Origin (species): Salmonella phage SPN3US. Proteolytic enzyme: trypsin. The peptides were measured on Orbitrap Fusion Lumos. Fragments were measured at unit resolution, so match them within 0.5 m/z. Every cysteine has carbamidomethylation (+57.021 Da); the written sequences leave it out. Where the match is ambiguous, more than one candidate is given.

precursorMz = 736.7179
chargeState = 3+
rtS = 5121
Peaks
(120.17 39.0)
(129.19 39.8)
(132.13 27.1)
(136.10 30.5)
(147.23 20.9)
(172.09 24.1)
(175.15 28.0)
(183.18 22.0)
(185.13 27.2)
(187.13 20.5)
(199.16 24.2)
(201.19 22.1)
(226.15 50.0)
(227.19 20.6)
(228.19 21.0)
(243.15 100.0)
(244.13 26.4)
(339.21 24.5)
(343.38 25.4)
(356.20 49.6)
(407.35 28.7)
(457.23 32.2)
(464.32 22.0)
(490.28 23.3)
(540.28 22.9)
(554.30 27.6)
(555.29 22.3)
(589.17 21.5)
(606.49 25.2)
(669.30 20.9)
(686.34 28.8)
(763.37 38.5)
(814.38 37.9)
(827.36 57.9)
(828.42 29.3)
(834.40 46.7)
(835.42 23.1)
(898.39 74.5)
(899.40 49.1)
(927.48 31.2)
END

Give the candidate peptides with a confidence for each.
{"NQLTTQQLINGVAGTDFM[+15.9949]LK": "99%"}

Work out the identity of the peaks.
120.17  Imm-F
147.23  y(1)
243.15  b(2)
339.21  b(3)-NH3
356.20  b(3)
407.35  y(3)
457.23  b(4)
464.32  b(8)++
540.28  b(5)-H2O
554.30  y(4)
606.49  b(11)++
669.30  y(5)
686.34  b(6)
814.38  b(7)
827.36  y(7)
828.42  y(7) M+1
898.39  y(8)
899.40  y(8) M+1
927.48  b(8)